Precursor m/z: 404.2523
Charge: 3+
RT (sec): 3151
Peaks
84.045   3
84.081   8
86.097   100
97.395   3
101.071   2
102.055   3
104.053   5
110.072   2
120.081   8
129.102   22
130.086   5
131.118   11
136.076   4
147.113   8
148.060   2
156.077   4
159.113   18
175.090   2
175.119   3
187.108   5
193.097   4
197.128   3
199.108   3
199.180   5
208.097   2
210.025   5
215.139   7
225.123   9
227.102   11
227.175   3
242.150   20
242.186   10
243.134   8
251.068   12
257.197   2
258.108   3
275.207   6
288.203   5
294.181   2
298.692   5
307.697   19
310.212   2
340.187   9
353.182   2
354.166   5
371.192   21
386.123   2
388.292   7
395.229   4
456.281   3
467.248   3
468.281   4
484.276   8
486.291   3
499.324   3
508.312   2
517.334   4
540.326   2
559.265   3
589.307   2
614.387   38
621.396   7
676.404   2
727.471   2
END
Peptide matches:
  LQELIPELKK (confidence 99%)
Formula: C56H99N13O16
Theoretical neutral mass: 1209.7333 Da
Mass error: +1.5 ppm
Intensity explained: 75%
Cleavages seen: 8 of 9
Residues the ladder does not order: L1-Q2
Fragment ions: 86.097 L/I immonium, 614.387 y5, 129.102 y1-H2O, 371.192 b3, 242.150 b2, 307.697 y5^2+, 227.102 int PE, 242.186 int LK, 225.123 b2-NH3, 340.187 int IPE, 243.134 int EL, 84.081 K-NH3 immonium, 147.113 y1, 484.276 b4, 215.139 int EL-CO, 388.292 y3, 275.207 y2, 199.180 int LI-CO, 130.086 y1-NH3, 298.692 y5-H2O^2+, 354.166 b3-NH3, 517.334 y4, 468.281 int PELK, 258.108 int QE, 199.108 int PE-CO, 467.248 b4-NH3, 456.281 a4, 84.045 E-H2O immonium, 102.055 E immonium, 227.175 int LI, 499.324 y4-H2O, 540.326 y9-H2O^2+, 101.071 Q immonium, 353.182 b3-H2O, 727.471 y6, 257.197 y2-H2O, 676.404 b6-H2O

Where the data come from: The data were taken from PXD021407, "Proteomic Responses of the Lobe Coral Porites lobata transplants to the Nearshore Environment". The sample material stems from Porites lobata. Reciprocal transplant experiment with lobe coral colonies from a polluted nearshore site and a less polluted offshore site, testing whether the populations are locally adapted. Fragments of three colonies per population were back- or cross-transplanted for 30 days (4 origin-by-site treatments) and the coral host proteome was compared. Sample details: material: coral fragment; extract: host S9 post-mitochondrial protein fraction, tryptic digest. The proteins were cleaved with trypsin. Data were collected with HCD fragmentation on Q Exactive.